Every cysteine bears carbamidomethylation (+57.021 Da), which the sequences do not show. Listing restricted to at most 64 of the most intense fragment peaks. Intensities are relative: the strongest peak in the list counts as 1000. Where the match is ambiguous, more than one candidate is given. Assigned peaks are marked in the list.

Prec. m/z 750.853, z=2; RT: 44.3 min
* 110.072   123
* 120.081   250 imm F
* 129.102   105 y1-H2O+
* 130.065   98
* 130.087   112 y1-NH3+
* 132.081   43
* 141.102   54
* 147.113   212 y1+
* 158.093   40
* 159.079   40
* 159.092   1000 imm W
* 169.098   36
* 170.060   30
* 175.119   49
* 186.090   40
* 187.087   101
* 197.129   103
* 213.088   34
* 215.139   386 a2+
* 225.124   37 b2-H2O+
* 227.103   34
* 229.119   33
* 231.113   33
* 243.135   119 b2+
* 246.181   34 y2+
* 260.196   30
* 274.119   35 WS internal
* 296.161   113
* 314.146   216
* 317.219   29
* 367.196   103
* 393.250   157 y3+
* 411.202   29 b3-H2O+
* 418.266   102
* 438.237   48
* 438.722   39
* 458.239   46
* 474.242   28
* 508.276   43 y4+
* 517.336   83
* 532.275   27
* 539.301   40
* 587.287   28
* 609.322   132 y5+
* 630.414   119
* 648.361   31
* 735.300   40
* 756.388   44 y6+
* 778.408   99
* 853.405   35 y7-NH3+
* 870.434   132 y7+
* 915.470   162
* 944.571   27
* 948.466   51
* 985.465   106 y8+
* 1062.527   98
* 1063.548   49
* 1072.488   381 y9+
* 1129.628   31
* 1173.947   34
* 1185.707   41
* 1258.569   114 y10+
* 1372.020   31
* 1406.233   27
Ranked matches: {"ELWSDNFTDFVK": "confident, 99%"}
Elemental formula: C70H97N15O22; Calculated mass: 1499.6933 Da; Matched intensity: 57%; Backbone bonds with an ion: 10 of 11; Source protein: Serine/threonine-protein kinase 4 (STK4, Q13043); Residues: 248-259; Protein's organism: Homo sapiens

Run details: Organism(s): Homo sapiens. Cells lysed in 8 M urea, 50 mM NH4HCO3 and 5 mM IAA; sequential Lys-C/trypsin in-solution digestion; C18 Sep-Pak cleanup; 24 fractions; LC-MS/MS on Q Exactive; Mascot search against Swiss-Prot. Sample conditions: run type: fraction series; strain: Hep3B; material: cells; health: hepatocellular carcinoma; method: Q Exactive, data-dependent LC-MS/MS; fraction: fraction 7. Fragment ions were generated by HCD.